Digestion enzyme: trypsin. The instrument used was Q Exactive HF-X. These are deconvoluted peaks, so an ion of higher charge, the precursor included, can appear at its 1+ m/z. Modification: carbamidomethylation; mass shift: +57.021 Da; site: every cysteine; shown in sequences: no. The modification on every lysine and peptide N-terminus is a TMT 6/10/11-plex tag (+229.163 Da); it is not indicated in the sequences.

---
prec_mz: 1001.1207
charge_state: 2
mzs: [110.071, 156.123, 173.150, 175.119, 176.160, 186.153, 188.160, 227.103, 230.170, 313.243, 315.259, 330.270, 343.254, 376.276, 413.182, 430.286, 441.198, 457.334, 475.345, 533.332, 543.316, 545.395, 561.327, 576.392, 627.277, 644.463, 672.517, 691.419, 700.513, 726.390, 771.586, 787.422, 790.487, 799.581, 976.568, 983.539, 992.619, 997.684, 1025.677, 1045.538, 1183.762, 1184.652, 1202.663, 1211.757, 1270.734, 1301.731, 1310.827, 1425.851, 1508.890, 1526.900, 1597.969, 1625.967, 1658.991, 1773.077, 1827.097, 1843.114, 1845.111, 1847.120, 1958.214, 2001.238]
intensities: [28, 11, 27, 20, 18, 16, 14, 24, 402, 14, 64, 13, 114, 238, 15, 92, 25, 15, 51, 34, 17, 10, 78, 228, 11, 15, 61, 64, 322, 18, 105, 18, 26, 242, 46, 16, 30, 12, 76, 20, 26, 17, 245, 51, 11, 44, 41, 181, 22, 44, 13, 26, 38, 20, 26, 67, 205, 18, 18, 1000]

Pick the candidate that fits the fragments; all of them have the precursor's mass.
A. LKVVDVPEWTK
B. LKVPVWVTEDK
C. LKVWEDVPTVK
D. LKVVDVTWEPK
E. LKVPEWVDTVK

E: LKVPEWVDTVK. Matched b and y ions by option: 8 for A, 8 for B, 12 for C, 8 for D and 18 for E.

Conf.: confident
Peaks accounted for:
ion	m/z
internal-PE	227.103
cleaved tag	230.170
a(1)	315.259
b(1)	343.254
y(1)	376.276
internal-PEW	413.182
y(2)-H2O	457.334
y(2)	475.345
y(3)	576.392
internal-PEWVD	627.277
a(2)	672.517
y(4)	691.419
b(2)	700.513
a(3)	771.586
y(5)	790.487
b(3)	799.581
y(6)	976.568
a(5)	997.684
b(5)	1025.677
a(6)	1183.762
y(8)-H2O	1184.652
y(8)	1202.663
b(6)	1211.757
y(9)	1301.731
b(7)	1310.827
b(8)	1425.851
b(9)-H2O	1508.890
b(9)	1526.900
a(10)	1597.969
b(10)	1625.967
y(10)	1658.991
p	2001.238